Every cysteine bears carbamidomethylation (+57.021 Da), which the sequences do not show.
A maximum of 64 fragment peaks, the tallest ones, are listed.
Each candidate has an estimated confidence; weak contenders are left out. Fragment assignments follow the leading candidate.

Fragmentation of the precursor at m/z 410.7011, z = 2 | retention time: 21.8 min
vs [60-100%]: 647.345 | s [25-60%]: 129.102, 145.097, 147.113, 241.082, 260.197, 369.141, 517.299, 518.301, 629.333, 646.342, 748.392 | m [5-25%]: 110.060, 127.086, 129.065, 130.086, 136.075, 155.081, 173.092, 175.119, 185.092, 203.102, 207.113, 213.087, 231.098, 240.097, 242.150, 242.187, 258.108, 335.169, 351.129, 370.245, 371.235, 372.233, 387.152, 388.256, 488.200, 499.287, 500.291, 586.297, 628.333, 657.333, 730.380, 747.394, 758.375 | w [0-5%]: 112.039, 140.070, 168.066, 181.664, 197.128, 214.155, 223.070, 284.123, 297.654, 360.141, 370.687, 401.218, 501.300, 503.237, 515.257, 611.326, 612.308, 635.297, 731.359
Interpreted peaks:
| m/z | ion |
|---|---|
| 136.075 | Imm-Y |
| 175.119 | y1 |
| 207.113 | a2 |
| 401.218 | y3 |
| 515.257 | y4 |
| 586.297 | y5 |
| 657.333 | y6 |
Sequence: YAANPER
Probability correct: 90%
Chemical formula: C35H53N11O12
Mass error: +0.2 ppm
From protein: Conserved protein (Rv0340, O33270)
Residues: 22-28
Further peaks fit a co-eluting peptide: ATEEQLK, charge 2, m/z 409.72; its peaks: y1 147.113, b2 173.092, y2 260.197, y3 388.256, y4 517.299, y5 646.342, y6 747.394

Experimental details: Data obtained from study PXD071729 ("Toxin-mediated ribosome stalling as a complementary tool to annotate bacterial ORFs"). The sample is from Mycobacterium tuberculosis H37Rv. Enzymatic digestion was performed using trypsin. Instrument | Orbitrap Eclipse.